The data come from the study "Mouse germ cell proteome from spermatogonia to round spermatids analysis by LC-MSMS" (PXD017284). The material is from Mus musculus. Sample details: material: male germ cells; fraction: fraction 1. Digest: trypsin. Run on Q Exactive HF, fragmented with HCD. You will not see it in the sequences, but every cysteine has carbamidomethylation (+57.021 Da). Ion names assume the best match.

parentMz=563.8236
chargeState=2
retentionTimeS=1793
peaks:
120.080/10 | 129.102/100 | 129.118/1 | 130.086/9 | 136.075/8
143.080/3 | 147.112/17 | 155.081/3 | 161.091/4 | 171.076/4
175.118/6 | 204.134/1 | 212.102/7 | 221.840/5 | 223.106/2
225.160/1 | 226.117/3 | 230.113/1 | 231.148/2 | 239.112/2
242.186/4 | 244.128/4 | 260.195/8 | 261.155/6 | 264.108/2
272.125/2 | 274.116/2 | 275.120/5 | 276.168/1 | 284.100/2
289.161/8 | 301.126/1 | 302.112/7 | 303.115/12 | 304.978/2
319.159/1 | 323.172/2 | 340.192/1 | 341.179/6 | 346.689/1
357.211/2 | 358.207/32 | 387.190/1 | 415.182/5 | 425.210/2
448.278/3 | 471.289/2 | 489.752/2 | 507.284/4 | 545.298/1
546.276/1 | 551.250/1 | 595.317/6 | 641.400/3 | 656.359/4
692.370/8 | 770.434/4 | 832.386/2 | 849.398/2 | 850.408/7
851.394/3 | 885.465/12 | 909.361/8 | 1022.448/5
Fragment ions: y1-H2O 129.10 | y1-NH3 130.09 | y1 147.11 | b2-NH3 225.16 | b2 242.19 | y2-NH3 244.13 | y2 261.16 | y3-NH3 341.18 | b3 357.21 | y3 358.21 | int DEGL 415.18 | y4 471.29 | y9(2+) 507.28 | y6 641.40 | b6 656.36 | y7 770.43 | y8 885.47
Best candidate: LKDEGLLPNK
Confidence: 99%
Elemental formula: C50H87N13O16
Matched intensity: 55%
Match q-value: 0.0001
Species: Mus musculus
Precursor neutral mass: 1125.633 Da
Residues the ladder does not order: G5-L6